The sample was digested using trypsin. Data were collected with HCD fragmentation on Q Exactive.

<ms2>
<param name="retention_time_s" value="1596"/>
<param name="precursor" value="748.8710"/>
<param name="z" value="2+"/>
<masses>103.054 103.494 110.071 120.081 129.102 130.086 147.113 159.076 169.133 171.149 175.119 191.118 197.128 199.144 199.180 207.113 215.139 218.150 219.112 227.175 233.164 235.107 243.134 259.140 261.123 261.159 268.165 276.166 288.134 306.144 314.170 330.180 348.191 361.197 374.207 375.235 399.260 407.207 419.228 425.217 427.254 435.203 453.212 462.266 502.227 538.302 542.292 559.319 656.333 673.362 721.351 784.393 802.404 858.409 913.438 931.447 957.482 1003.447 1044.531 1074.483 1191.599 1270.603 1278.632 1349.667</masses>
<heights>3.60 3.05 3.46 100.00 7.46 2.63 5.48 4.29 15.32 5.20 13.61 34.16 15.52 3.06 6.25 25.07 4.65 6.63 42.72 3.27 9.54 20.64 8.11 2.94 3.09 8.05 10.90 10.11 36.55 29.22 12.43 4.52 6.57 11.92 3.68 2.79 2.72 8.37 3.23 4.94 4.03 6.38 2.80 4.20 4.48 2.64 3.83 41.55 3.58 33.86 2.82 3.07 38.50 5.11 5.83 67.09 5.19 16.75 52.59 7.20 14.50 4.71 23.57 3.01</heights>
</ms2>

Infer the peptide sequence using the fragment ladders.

The precursor has m/z 748.8710 and charge 2+, which gives a neutral mass of 1495.727 Da.

From a start of water plus a proton (19.018), the y ions read from the C-terminal end:
y1 175.119: +156.101 = R
y2 276.166: +101.047 = T
y3 375.235: +99.069 = V
y4 462.266: +87.031 = S
y5 559.319: +97.053 = P
y6 673.362: +114.043 = N
y7 802.404: +129.042 = E
y8 931.447: +129.043 = E
y9 1044.531: +113.084 = L/I
y10 1191.599: +147.068 = F
y11 1278.632: +87.033 = S
y12 1349.667: +71.035 = A
From the final y ion to the full peptide (MH+): 147.07 = F

b series, read from the N-terminus, starting from a proton (1.007):
b2 219.112: +218.105 = a mass that would fit A + F
b3 306.144: +87.032 = S
b4 453.212: +147.068 = F

FASFLEENPSVTR, calculated mass 1495.731 Da, is the peptide that was matched. The ladders do not distinguish L from I.

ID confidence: 0.99
Ion assignments: 120.081 is F immonium, 159.076 is internal-AS, 175.119 is y1, 191.118 is a2, 207.113 is internal-SF-CO, 215.139 is internal-LE-CO, 219.112 is b2, 233.164 is internal-FL-CO, 235.107 is internal-SF, 243.134 is internal-LE, 259.140 is y2-NH3, 261.159 is internal-FL, 276.166 is y2, 288.134 is b3-H2O, 306.144 is b3, 330.180 is internal-SFL-H2O, 348.191 is internal-SFL, 375.235 is y3, 419.228 is internal-ASFL, 425.217 is a4, 435.203 is b4-H2O, 453.212 is b4, 462.266 is y4, 542.292 is y5-NH3, 559.319 is y5, 656.333 is y6-NH3, 673.362 is y6, 784.393 is y7-H2O, 802.404 is y7, 913.438 is y8-H2O, 931.447 is y8, 1044.531 is y9, 1191.599 is y10, 1278.632 is y11, 1349.667 is y12
Further peaks fit a co-eluting peptide: VVDLIVHMASVDAK (2+, m/z 748.91): 147.113 is y1, 199.144 is b2, 218.150 is y2, 314.170 is b3, 427.254 is b4, 721.351 is y7, 858.409 is y8, 957.482 is y9